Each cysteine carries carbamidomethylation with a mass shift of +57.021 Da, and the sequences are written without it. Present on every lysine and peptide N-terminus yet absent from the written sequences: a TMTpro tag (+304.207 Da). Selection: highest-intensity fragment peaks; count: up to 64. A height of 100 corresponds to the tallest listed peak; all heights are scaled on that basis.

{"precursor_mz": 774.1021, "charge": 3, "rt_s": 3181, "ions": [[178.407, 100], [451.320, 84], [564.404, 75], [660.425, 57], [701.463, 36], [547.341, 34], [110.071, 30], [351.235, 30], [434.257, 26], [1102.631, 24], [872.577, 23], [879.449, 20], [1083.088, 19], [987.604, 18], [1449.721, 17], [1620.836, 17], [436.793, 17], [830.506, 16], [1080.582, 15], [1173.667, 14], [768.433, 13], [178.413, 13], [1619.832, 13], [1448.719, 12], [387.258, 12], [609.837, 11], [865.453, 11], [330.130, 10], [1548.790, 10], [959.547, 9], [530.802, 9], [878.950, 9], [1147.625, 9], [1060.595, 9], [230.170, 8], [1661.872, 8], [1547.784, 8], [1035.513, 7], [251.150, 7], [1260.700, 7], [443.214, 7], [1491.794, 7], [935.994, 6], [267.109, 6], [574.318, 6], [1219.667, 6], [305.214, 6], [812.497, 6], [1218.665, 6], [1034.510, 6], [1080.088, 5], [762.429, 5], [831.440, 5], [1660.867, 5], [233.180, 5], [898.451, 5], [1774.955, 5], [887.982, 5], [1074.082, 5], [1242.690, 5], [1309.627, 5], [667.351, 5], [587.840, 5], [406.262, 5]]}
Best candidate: EIILVDDASTEEHLK
Assignment confidence: 99%
Lower-ranked matches: none in contention
Molecular formula: C90[13C]14H172N20[15N]4O34
Monoisotopic mass: 2319.2819 Da
Intensity explained: 71%
Bond coverage: 14 of 14
Protein: Polypeptide N-acetylgalactosaminyltransferase 6 (GALNT6, Q8NCL4)
Position in protein: 211-225
Species: Homo sapiens
Order not fixed by the main ion series: none
Peak annotations: {"110.071": "imm H", "251.150": "int. HL", "267.109": "int. EH", "305.214": "tag ion", "330.130": "int. VDD", "351.235": "y3^2", "406.262": "a1", "434.257": "b1", "443.214": "int. LVDD", "451.320": "y1", "530.802": "y6^2", "547.341": "b2", "564.404": "y2", "574.318": "y7^2", "609.837": "y8^2", "660.425": "b3", "667.351": "y9^2", "701.463": "y3", "768.433": "precursor-NH3^3", "812.497": "y4-H2O", "830.506": "y4", "872.577": "b5", "878.950": "b13^2", "959.547": "y5", "987.604": "b6", "1060.595": "y6", "1102.631": "b7", "1147.625": "y7", "1173.667": "b8", "1218.665": "y8", "1219.667": "y8 13C", "1242.690": "b9-H2O", "1260.700": "b9", "1448.719": "y10", "1449.721": "y10 13C", "1547.784": "y11", "1548.790": "y11 13C", "1619.832": "b12", "1620.836": "b12 13C", "1660.867": "y12", "1661.872": "y12 13C"}

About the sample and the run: Origin (species): Homo sapiens. Conditions of this sample: strain: HCT116; material: cell lysate; extract: soluble fraction after 48-58 °C heat gradient; multiplexed treatments: water control, O-acetyl-ADP-ribose, ADP-ribose, nicotinamide, NAD, AMP (1 mM each). The protease here was trypsin. Mass spectrometer: Orbitrap Fusion Lumos. Fragmentation method: HCD.